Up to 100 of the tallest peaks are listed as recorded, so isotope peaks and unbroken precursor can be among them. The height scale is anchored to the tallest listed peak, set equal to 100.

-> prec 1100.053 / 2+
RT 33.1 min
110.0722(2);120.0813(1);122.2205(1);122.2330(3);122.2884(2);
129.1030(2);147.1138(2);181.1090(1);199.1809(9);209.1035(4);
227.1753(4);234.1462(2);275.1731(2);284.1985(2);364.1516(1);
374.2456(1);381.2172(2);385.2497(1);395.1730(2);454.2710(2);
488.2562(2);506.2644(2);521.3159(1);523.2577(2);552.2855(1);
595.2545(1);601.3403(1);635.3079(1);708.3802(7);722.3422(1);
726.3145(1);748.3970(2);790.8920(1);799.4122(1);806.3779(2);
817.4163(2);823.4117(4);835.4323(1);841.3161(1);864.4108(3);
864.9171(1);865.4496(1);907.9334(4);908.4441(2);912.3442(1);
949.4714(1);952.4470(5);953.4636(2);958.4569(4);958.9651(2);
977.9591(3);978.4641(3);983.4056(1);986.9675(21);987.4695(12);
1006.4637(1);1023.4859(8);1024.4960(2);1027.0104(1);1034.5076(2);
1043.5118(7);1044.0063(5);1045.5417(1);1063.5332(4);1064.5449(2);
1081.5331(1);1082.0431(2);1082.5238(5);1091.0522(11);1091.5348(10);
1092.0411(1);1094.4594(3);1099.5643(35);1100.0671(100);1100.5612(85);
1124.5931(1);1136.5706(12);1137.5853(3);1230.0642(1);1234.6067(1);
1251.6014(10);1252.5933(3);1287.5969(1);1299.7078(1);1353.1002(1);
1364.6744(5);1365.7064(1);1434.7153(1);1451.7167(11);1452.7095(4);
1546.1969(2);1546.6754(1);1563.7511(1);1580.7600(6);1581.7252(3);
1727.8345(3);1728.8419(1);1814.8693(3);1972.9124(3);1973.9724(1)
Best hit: IIGTSFESLDLAEDRGNFSK (confidence 99%)
Modified residues: none
Elemental formula: C96H151N25O34
Theoretical neutral mass: 2198.0855 Da
Explained intensity: 43%
Protein match: Carbamoyl-phosphate synthase, large subunit (Celly_0164, F0RGH4)
Position in protein: 670-689
Neutral mass: 2198.091 Da
Labelled peaks: 120.0813: immonium F, 129.1030: y1-H2O, 147.1138: y1, 199.1809: a2, 227.1753: b2, 234.1462: y2, 284.1985: b3, 364.1516: int SFE, 381.2172: y3, 385.2497: b4, 454.2710: b5-H2O, 552.2855: y5, 601.3403: b6-H2O, 708.3802: y6, 748.3970: b7, 790.8920: y14^2, 806.3779: y7-NH3, 817.4163: b8-H2O, 823.4117: y7, 835.4323: b8, 864.4108: y15^2, 864.9171: y15^2 13C, 907.9334: y16^2, 949.4714: y17-H2O^2, 952.4470: y8, 958.4569: y17^2, 958.9651: y17^2 13C, 977.9591: y18-H2O^2, 978.4641: y18-H2O^2 13C, 986.9675: y18^2, 987.4695: y18^2 13C, 1006.4637: y9-NH3, 1023.4859: y9, 1024.4960: y9 13C, 1027.0104: b19^2, 1034.5076: y19-H2O^2, 1043.5118: y19^2, 1044.0063: y19^2 13C, 1045.5417: b10-H2O, 1063.5332: b10, 1064.5449: b10 13C, 1091.0522: precursor-H2O^2, 1091.5348: precursor-NH3^2, 1092.0411: precursor-NH3^2 13C, 1136.5706: y10, 1251.6014: y11, 1364.6744: y12, 1434.7153: y13-NH3, 1451.7167: y13, 1452.7095: y13 13C, 1580.7600: y14, 1727.8345: y15, 1728.8419: y15 13C, 1814.8693: y16, 1972.9124: y18

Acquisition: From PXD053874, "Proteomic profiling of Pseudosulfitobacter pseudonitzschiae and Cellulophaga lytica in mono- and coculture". The study covers Cellulophaga lytica and Pseudosulfitobacter pseudonitzschiae. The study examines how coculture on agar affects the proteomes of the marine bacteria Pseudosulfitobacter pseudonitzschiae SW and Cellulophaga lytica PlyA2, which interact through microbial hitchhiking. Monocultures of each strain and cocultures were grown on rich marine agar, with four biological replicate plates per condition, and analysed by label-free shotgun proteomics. Experimental condition: material: cells from agar colonies; medium: RMAR agar (1.2% agar). The enzyme used for digestion was trypsin. How were the spectra acquired? On Orbitrap Exploris 480, using HCD.